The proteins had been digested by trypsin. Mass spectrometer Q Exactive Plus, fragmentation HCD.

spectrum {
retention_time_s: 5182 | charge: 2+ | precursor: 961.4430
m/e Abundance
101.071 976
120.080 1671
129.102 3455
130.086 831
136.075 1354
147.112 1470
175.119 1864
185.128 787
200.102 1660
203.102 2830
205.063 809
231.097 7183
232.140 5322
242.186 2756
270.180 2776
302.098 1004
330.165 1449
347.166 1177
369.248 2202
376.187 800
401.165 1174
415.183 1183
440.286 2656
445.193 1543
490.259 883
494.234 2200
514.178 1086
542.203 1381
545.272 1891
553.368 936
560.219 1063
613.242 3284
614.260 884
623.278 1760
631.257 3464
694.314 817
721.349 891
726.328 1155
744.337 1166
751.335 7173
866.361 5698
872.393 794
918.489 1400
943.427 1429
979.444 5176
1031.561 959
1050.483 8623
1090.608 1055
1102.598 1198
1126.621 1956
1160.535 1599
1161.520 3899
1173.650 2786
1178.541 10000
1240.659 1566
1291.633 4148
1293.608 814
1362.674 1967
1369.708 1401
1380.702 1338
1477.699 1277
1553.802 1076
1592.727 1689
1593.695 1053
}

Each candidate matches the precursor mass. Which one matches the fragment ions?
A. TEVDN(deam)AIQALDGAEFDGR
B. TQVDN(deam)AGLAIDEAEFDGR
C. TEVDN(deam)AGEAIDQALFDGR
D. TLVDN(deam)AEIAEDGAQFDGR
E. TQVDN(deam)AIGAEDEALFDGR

A

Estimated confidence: 0.99
Fragment ions:
ion	m/z
immonium Q	101.07
immonium F	120.08
y1	175.12
AI internal	185.13
QA internal	200.10
a2	203.10
b2	231.10
y2	232.14
DN(deam)A internal	302.10
b3	330.17
y3	347.17
VDN(deam)A internal	401.17
DN(deam)AI internal	415.18
b4	445.19
y4	494.23
b5-H2O	542.20
b5	560.22
b6-H2O	613.24
y5	623.28
b6	631.26
y6	694.31
b7-H2O	726.33
b7	744.34
y7	751.34
y8	866.36
b8	872.39
b9	943.43
y9	979.44
y10	1050.48
y11-H2O	1160.54
y11-NH3	1161.52
y11	1178.54
y12	1291.63
y13	1362.67
y14	1477.70
y15	1592.73